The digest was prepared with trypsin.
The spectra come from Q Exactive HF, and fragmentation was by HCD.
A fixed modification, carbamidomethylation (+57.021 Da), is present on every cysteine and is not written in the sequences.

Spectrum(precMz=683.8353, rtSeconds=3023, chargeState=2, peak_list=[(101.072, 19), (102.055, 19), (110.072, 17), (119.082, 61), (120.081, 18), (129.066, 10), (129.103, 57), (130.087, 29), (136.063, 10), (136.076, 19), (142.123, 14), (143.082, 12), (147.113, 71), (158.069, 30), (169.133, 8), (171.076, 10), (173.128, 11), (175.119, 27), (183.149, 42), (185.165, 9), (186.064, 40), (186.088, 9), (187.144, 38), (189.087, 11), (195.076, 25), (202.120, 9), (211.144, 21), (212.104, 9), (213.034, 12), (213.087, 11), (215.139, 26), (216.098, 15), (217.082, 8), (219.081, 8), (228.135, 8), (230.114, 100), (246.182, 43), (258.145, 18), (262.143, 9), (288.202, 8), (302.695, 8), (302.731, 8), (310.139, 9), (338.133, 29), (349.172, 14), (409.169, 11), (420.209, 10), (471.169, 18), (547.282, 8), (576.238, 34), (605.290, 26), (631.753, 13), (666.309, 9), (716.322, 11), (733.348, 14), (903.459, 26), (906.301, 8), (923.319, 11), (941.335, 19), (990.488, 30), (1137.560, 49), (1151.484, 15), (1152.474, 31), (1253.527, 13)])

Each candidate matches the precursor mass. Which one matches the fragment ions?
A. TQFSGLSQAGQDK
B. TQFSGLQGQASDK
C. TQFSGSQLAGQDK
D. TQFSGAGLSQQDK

It is B, TQFSGLQGQASDK. Matched b and y ions: 7 for A, 10 for B, 6 for C and 7 for D.

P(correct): 99%
Ion assignments: immonium Q = 101.072, immonium F = 120.081, y1-H2O = 129.103, y1-NH3 = 130.087, y1 = 147.113, a2 = 202.120, b2-H2O = 212.104, b2-NH3 = 213.087, b2 = 230.114, internal SGL = 258.145, y2 = 262.143, y3 = 349.172, y4 = 420.209, y6 = 605.290, y7-NH3 = 716.322, y7 = 733.348, y9 = 903.459, y10 = 990.488, y11 = 1137.560